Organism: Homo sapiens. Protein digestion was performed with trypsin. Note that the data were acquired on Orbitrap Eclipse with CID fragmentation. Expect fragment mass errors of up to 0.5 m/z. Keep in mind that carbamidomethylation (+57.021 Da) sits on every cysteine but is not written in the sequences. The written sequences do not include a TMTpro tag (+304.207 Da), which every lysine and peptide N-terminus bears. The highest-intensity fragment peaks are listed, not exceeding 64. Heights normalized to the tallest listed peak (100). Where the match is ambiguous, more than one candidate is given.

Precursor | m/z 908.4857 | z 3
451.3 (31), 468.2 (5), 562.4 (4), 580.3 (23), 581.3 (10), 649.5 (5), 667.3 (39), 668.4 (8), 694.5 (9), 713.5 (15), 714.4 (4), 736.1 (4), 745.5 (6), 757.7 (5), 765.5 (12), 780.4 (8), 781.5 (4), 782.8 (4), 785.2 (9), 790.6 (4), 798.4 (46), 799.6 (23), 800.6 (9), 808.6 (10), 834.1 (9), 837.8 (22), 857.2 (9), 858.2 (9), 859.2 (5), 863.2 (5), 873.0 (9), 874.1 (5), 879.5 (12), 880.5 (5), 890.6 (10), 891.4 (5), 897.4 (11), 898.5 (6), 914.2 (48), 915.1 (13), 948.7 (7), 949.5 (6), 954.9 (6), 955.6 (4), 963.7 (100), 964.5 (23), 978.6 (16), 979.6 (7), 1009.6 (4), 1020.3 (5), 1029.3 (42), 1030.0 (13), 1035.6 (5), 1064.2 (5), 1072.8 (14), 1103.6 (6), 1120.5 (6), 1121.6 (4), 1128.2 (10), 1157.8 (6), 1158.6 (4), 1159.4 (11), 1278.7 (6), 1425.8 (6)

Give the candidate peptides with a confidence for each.
#1 YILANVGDQFCQLVMSEK (near certain)

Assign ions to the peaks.
451.3 y_1
468.2 b_1
562.4 y_2-H2O
580.3 y_2
667.3 y_3
668.4 y_3 13C
694.5 b_3
713.5 b_10²⁺
765.5 b_4
780.4 y_4-H2O
781.5 y_4-H2O 13C
798.4 y_4
799.6 y_4 13C
857.2 b_12²⁺
879.5 b_5
897.4 y_5
898.5 y_5 13C
914.2 b_13²⁺
963.7 b_14²⁺
978.6 b_6
979.6 b_6 13C
1029.3 b_15²⁺
1035.6 b_7
1072.8 b_16²⁺
1128.2 b_17-H2O²⁺
1278.7 b_9
1425.8 b_10

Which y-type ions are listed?
y1, y2, y3, y4 and y5.